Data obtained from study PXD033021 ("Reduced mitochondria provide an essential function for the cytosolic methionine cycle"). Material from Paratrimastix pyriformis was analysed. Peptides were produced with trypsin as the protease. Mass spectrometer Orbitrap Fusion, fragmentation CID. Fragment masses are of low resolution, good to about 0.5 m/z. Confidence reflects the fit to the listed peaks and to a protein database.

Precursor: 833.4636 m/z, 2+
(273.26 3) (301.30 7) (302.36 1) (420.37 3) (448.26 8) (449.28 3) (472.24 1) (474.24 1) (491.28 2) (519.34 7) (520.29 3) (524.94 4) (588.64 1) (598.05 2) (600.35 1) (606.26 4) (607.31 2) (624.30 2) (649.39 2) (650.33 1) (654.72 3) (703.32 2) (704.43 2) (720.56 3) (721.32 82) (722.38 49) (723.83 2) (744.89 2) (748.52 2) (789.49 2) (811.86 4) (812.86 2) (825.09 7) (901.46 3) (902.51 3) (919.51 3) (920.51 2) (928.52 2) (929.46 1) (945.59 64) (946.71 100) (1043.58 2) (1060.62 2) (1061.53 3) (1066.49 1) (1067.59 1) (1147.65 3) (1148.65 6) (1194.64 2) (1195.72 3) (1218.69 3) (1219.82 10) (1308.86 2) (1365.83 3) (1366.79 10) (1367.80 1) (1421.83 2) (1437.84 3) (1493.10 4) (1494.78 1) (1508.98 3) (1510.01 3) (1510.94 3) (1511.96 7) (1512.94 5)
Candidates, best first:
1. [TMT6plex]-AFASDPTFQLLAR - 0.99
Modified residues: a TMT 6/10/11-plex tag on the N-terminus
Monoisotopic mass: 1664.9089 Da
Mass error: +2.3 ppm
Bonds covered: 7 of 12
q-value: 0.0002
Source protein: DDB1- and CUL4-associated factor 13 (PAPYR_241, A0ABQ8V1Q6)
Residues: 504-516
Species: Paratrimastix pyriformis
Residues the ladder does not order: P6-T7, F8-Q9, L10-R13
Labelled peaks: b5 (721.32); y8 (945.59); b5 13C (722.38); b2 (448.26); b3 (519.34); b1 (301.30); b4 (606.26); y12 (1365.83); y10 (1147.65); a2 (420.37); b2 13C (449.28); b7 (919.51); b7-H2O (901.46); y11 (1218.69); a1 (273.26); b3 13C (520.29); y8-NH3 (928.52); b5-H2O (703.32); b4 13C (607.31); b9 (1194.64); y8-NH3 13C (929.46)